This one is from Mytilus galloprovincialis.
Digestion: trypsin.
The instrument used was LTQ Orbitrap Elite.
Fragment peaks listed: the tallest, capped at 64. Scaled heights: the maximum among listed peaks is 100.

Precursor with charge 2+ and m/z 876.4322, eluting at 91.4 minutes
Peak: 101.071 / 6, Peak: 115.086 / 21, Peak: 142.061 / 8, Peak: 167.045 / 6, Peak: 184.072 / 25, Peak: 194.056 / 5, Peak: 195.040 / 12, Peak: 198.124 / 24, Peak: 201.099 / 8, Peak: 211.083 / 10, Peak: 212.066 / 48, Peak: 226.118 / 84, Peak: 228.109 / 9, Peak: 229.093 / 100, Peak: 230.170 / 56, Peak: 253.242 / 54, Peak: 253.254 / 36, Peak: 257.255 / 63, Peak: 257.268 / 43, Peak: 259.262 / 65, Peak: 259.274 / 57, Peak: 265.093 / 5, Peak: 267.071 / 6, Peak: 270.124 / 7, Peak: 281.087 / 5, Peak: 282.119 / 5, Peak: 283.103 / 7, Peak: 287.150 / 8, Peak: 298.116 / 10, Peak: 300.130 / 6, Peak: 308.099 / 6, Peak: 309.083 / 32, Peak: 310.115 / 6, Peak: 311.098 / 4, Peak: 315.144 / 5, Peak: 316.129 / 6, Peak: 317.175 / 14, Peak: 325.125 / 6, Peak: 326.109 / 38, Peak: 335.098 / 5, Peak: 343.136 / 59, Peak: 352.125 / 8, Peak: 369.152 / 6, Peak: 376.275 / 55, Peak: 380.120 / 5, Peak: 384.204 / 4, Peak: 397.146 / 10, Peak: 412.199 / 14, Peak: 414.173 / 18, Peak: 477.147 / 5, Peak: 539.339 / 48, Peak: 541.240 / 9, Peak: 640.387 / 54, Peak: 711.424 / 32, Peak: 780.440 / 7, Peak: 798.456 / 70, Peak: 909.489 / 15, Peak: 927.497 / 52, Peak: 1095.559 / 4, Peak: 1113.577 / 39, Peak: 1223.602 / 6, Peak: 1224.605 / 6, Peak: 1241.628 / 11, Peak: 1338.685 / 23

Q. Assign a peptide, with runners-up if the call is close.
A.
#1 NNNAPQWESATYK[TMT6plex]	secure

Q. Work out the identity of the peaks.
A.
101.071 Q immonium
198.124 int. PQ-CO
201.099 a2
211.083 b2-H2O
212.066 b2-NH3
226.118 int. PQ
229.093 b2
230.170 intact tag
298.116 int. WE-H2O
300.130 int. NNA
315.144 a3
316.129 int. WE
325.125 b3-H2O
326.109 b3-NH3
343.136 b3
376.275 y1
397.146 b4-NH3
412.199 int. PQW
414.173 b4
539.339 y2
541.240 int. PQWE
640.387 y3
711.424 y4
780.440 y5-H2O
798.456 y5
909.489 y6-H2O
927.497 y6
1095.559 y7-H2O
1113.577 y7
1224.605 y8-NH3
1241.628 y8
1338.685 y9

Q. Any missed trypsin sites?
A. Count: 0.

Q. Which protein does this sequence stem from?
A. Protocadherin Fat 4 (MGAL_10B068602, A0A8B6FW24), residues 141 to 153.

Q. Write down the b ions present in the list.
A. b2, b3 and b4.

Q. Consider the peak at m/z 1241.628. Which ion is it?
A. At m/z 1241.628 the ion is y8, which denotes the last 8 residues (QWESATYK), charge 1+.